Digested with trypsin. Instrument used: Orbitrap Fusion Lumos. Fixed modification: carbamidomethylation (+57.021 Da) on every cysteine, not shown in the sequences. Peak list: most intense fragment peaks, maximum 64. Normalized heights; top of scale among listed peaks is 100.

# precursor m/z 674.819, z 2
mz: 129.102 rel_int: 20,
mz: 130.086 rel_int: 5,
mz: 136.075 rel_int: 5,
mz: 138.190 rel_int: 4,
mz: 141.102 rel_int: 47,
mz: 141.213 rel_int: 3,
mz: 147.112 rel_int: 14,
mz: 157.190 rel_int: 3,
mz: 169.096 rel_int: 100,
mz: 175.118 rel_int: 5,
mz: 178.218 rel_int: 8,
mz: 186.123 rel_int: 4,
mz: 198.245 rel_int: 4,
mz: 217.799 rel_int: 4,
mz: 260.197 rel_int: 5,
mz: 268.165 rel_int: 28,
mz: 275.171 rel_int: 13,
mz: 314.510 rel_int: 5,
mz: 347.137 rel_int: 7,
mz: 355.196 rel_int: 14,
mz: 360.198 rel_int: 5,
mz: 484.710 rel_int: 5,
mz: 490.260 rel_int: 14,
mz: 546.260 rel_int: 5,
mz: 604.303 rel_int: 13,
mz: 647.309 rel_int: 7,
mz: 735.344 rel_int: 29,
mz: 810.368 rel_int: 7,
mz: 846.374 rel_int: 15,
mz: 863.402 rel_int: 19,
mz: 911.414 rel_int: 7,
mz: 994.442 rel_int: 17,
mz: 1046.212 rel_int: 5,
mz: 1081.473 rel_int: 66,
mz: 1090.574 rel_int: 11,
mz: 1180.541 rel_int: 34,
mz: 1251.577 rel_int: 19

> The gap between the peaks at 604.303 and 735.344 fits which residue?
The gap equals 131.041 and corresponds to methionine (M), which has a residue mass of 131.040.

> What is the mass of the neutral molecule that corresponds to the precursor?
Neutral mass: 1347.623 Da; formula: (m/z − 1.00728) × 2.

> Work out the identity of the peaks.
y1+ +K 147.112, y3+ +GA 275.171, y5+ +SQ 490.260, y6+ +N 604.303, y7+ +M 735.344, y8+ +Q 863.402, y9+ +M 994.442, y10+ +S 1081.473, y11+ +V 1180.541, y12+ +A 1251.577, b2+ +PA 169.096, b3+ +V 268.165, b4+ +S 355.196, y1-H2O+ 129.102, y1-NH3+ 130.086, y8-NH3+ 846.374, a2+ 141.102, int(SMQ) 347.137

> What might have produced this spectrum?
PAVSMQMNSQGAK - 99%

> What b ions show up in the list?
b2, b3 and b4.